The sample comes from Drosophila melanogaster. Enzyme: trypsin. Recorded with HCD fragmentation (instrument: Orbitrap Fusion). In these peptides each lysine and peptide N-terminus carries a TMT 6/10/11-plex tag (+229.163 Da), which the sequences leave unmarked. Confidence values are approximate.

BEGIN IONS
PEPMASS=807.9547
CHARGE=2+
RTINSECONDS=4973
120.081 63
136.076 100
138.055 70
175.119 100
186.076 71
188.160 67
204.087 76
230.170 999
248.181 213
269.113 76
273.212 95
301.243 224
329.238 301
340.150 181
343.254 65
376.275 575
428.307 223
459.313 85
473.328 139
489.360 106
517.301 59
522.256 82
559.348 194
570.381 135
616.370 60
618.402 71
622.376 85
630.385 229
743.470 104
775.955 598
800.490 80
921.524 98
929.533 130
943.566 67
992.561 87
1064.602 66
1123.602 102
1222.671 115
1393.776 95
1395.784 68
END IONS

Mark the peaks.
tag ion (230.17); precursor-CH4SO++ (775.96); y1 (376.28); b1 (329.24); b4 (630.39); a1 (301.24); b2 (428.31); b3 (559.35); b7 (929.53); y9-CH4SO (1222.67); b5 (743.47); y8-CH4SO (1123.60); imm Y (136.08); y6-CH4SO (921.52); y7-CH4SO (992.56); y3-CH4SO (622.38); y2-CH4SO (459.31); b6 (800.49)

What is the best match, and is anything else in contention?
VVMALGEYM[Oxidation]K (99%)

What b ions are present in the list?
b1, b2, b3, b4, b5, b6 and b7.

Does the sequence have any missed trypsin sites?
Count: 0.

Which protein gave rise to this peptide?
Eukaryotic initiation factor 4A (eIF4A, Q02748), residues 117 to 126; number of other genes with the same peptide: 1.

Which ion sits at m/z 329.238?
The m/z 329.238 peak is b1, meaning the first residue (V), charge 1+.